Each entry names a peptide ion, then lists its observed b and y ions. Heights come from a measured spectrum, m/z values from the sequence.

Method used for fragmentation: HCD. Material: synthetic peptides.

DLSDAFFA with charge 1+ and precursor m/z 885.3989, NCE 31
(229.118 | 520) <b2>
(237.123 | 240) <y2>
(316.150 | 340) <b3>
(384.192 | 60) <y3>
(431.177 | 450) <b4>
(502.214 | 1000) <b5>
(649.283 | 260) <b6>

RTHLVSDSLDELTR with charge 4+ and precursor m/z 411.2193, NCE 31
(175.119 | 420) <y1>
(195.129 | 20) <y3 2+>
(198.111 | 40) <b3 2+>
(232.138 | 30) <b6 3+>
(254.653 | 320) <b4 2+>
(258.156 | 70) <b2>
(276.167 | 790) <y2>
(304.187 | 360) <b5 2+>
(347.703 | 170) <b6 2+>
(389.251 | 860) <y3>
(395.215 | 510) <b3>
(405.217 | 1000) <b7 2+>
(448.733 | 760) <b8 2+>
(508.299 | 530) <b4>
(518.293 | 680) <y4>
(562.788 | 150) <b10 2+>
(607.367 | 430) <b5>
(633.320 | 900) <y5>
(694.399 | 80) <b6>
(809.426 | 230) <b7>
(896.458 | 200) <b8>

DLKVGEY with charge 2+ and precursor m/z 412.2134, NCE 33
(182.081 | 1000) <y1>
(229.118 | 80) <b2>
(311.124 | 30) <y2>
(357.213 | 60) <b3>
(368.145 | 50) <y3>
(456.282 | 110) <b4>
(467.214 | 70) <y4>
(513.303 | 150) <b5>
(595.309 | 820) <y5>
(642.346 | 100) <b6>
(708.393 | 20) <y6>

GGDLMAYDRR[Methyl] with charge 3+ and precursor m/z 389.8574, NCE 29
(115.050 | 200) <b2>
(173.121 | 350) <y2 2+>
(189.135 | 240) <y1>
(230.077 | 160) <b3>
(312.167 | 70) <y4 2+>
(345.236 | 110) <y2>
(347.685 | 490) <y5 2+>
(413.205 | 1000) <y6 2+>
(469.747 | 600) <y7 2+>
(527.261 | 360) <y8 2+>
(555.772 | 50) <y9 2+>
(694.363 | 40) <y5>

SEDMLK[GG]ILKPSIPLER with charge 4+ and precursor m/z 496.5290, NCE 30
(175.119 | 90) <y1>
(217.082 | 150) <b2>
(257.653 | 780) <y4 2+>
(304.162 | 120) <y2>
(332.109 | 230) <b3>
(406.237 | 30) <y7 2+>
(417.246 | 310) <y3>
(463.149 | 80) <b4>
(470.285 | 20) <y8 2+>
(514.298 | 1000) <y4>
(526.827 | 10) <y9 2+>
(576.233 | 60) <b5>
(583.369 | 30) <y10 2+>
(586.821 | 20) <b9 2+>
(627.382 | 10) <y5>
(678.863 | 20) <b11 2+>
(704.438 | 40) <y11 2+>
(714.414 | 20) <y6>
(760.980 | 30) <y12 2+>
(811.467 | 140) <y7>
(818.371 | 60) <b6>
(826.500 | 10) <y13 2+>
(931.455 | 50) <b7>
(1044.539 | 80) <b8>

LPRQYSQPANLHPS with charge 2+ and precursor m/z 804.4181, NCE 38
(203.103 | 1000) <y2>
(211.144 | 40) <b2>
(340.162 | 160) <y3>
(367.245 | 100) <b3>
(437.233 | 130) <b7 2+>
(485.759 | 60) <b8 2+>
(521.277 | 120) <b9 2+>
(567.289 | 30) <y5>
(578.299 | 90) <b10 2+>
(634.841 | 90) <b11 2+>
(658.367 | 70) <b5>
(703.370 | 40) <b12 2+>
(745.399 | 120) <b6>
(873.458 | 670) <b7>
(970.510 | 20) <b8>
(1041.548 | 120) <b9>
(1155.591 | 540) <b10>
(1268.675 | 250) <b11>
(1405.734 | 70) <b12>